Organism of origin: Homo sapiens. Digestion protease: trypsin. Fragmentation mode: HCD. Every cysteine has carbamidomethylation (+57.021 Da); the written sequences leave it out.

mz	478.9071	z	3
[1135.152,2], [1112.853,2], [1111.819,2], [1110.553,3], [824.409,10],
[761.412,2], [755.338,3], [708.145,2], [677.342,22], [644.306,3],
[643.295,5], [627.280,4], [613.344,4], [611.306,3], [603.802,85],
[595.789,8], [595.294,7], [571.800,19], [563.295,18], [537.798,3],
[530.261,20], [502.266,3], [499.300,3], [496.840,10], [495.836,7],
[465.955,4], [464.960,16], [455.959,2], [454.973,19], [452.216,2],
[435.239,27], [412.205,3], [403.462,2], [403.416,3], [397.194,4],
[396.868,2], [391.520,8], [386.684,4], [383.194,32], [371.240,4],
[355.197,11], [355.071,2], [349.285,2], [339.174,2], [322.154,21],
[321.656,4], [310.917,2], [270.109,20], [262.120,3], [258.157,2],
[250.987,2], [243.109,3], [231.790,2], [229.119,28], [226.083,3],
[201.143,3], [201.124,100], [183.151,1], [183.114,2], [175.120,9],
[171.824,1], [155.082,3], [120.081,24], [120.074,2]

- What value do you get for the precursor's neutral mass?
  That works out to 1433.699 Da: (m/z − 1.00728) × 3.

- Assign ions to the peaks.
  [(175.120, "y(1) +R"), (322.154, "y(2) +M(ox)"), (435.239, "y(3) +L"), (563.295, "y(4) +Q"), (677.342, "y(5) +N"), (339.174, "y(5)^2"), (824.409, "y(6) +F"), (603.802, "y(10)^2"), (229.119, "b(2) +DL"), (383.194, "b(4) +PG"), (611.306, "b(6) +DL"), (258.157, "y(2)-CH4SO"), (371.240, "y(3)-CH4SO"), (499.300, "y(4)-CH4SO"), (613.344, "y(5)-CH4SO"), (571.800, "y(10)-CH4SO^2"), (595.294, "y(10)-NH3^2"), (201.124, "a(2)"), (355.197, "a(4)"), (155.082, "int. PG"), (243.109, "int. NQ"), (262.120, "int. FN"), (270.109, "int. PGD"), (530.261, "int. PGDLF"), (644.306, "int. PGDLFN"), (120.081, "immonium F")]

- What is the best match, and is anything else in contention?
  1. DLPGDLFNQLM(ox)R (prob. 0.99)

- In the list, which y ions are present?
  y1, y2, y3, y4, y5, y6 and y10.

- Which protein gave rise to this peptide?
  Trafficking protein particle complex subunit 13 (TRAPPC13, A5PLN9), residues 36 to 47.

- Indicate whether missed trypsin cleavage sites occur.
  Zero.